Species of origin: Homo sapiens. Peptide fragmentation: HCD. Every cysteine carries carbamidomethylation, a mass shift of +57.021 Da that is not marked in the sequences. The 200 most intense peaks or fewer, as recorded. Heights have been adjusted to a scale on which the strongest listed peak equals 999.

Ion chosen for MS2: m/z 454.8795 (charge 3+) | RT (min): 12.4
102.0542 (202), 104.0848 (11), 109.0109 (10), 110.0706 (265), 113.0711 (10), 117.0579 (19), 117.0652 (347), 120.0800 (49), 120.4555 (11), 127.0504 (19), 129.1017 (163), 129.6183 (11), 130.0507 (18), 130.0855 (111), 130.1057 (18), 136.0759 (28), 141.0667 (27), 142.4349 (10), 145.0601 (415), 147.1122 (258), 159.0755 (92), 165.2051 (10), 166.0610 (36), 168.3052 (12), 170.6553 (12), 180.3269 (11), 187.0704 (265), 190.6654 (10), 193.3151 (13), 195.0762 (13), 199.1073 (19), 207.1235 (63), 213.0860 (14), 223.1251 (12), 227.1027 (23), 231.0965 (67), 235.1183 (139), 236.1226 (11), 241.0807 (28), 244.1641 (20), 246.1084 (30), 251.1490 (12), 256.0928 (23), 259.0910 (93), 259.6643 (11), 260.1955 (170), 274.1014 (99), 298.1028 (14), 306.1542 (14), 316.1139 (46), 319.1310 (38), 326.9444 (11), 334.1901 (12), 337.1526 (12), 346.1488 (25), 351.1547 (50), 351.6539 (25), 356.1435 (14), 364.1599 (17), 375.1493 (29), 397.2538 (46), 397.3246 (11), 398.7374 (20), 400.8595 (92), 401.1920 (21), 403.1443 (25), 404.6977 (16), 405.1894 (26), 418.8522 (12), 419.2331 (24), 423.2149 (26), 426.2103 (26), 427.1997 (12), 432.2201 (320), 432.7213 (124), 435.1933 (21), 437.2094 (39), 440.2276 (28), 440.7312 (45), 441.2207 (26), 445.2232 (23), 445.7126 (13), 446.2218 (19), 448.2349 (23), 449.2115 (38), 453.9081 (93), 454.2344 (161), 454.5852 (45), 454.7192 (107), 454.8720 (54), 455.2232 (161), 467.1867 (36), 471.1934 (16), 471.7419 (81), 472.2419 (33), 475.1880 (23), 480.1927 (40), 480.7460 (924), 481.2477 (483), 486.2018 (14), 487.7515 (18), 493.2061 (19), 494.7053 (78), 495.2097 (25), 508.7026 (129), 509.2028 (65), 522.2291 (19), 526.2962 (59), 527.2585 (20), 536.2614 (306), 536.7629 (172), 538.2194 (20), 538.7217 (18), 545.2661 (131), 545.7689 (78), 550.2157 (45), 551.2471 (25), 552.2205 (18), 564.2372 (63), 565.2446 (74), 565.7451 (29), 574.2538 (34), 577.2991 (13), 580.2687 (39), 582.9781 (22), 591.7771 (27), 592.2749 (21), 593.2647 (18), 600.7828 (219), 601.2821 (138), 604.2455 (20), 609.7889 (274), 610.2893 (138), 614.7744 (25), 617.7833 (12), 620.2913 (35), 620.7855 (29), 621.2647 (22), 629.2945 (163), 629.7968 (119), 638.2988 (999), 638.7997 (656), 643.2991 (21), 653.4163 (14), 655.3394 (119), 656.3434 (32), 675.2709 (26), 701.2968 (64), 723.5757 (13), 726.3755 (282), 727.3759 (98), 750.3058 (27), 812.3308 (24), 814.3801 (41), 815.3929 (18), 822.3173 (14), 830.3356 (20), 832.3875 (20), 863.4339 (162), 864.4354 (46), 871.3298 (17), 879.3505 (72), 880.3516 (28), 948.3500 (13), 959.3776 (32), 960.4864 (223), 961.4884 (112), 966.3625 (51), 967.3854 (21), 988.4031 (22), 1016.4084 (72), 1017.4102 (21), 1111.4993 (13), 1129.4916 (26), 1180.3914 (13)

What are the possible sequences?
{"SGEEPHAEEHLK": "99%"}

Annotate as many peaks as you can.
  147.1122 y1
  260.1955 y2
  397.2538 y3
  526.2962 y4
  655.3394 y5
  726.3755 y6
  863.4339 y7
  432.2201 y7++
  960.4864 y8
  480.7460 y8++
  545.2661 y9++
  609.7889 y10++
  638.2988 y11++
  145.0601 b2
  274.1014 b3
  403.1443 b4
  319.1310 b6++
  552.2205 b10++
  129.1017 y1-H2O
  130.0855 y1-NH3
  423.2149 y7-H2O++
  471.7419 y8-H2O++
  536.2614 y9-H2O++
  600.7828 y10-H2O++
  629.2945 y11-H2O++
  127.0504 b2-H2O
  256.0928 b3-H2O
  117.0652 a2
  246.1084 a3
  375.1493 a4
  159.0755 int(GE-CO)
  187.0704 int(GE)
  199.1073 int(EP-CO)
  207.1235 int(PH-CO)
  227.1027 int(EP)
  231.0965 int(EE-CO)
  235.1183 int(PH)
  241.0807 int(EE-H2O)
  251.1490 int(HL)
  259.0910 int(EE)
  298.1028 int(GEE-H2O)
  306.1542 int(PHA)
  316.1139 int(GEE)
  346.1488 int(EPH-H2O)
  356.1435 int(EEP)
  364.1599 int(EPH)
  435.1933 int(EPHA)
  467.1867 int(HAEE)
  564.2372 int(PHAEE)
  701.2968 int(PHAEEH)
  102.0542 imm(E)
  110.0706 imm(H)
  236.1226 int(PH) M+1
  432.7213 y7++ M+1
  472.2419 y8-H2O++ M+1
  481.2477 y8++ M+1
  536.7629 y9-H2O++ M+1
  545.7689 y9++ M+1
  601.2821 y10-H2O++ M+1
  610.2893 y10++ M+1
  629.7968 y11-H2O++ M+1
  638.7997 y11++ M+1
  656.3434 y5 M+1
  727.3759 y6 M+1
  864.4354 y7 M+1
  961.4884 y8 M+1

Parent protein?
Protein SON (SON, P18583), residues 1509 to 1520.

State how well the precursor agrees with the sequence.
Referenced to the computed m/z of 454.8810, the error is -3.3 ppm.